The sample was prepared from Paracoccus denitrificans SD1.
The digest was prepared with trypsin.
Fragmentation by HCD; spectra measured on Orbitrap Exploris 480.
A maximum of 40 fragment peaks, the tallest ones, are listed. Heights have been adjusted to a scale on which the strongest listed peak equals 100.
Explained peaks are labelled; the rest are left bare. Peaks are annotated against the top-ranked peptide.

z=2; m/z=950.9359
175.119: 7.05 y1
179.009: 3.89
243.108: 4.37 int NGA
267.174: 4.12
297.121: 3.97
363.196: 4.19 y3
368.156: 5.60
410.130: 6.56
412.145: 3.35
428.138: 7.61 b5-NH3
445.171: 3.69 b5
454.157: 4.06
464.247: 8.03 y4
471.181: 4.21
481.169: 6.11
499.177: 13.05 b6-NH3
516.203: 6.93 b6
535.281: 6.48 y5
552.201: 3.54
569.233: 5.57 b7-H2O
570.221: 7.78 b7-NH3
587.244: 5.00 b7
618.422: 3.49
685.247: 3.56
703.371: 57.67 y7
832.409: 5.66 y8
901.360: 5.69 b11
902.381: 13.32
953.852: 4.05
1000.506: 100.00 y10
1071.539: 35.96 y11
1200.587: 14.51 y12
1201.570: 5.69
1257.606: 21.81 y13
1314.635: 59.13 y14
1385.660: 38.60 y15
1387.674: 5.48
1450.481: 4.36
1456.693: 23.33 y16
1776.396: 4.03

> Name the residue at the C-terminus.
R (arginine).

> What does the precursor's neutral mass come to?
A neutral mass of 1899.857 Da follows from (m/z − 1.00728) × 2.

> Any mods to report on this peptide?
No, none.

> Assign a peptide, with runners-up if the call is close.
SDNGAAAGGEAPAEPAATTSR
Estimated confidence: 0.99

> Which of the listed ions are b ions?
b5, b6, b7 and b11.

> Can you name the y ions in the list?
y1, y3, y4, y5, y7, y8, y10, y11, y12, y13, y14, y15 and y16.

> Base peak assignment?
The ion y10 accounts for m/z 1000.506: the last 10 residues (PAEPAATTSR), charge 1+.

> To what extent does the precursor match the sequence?
Since the calculated m/z is 950.9352, the error works out to +0.7 ppm.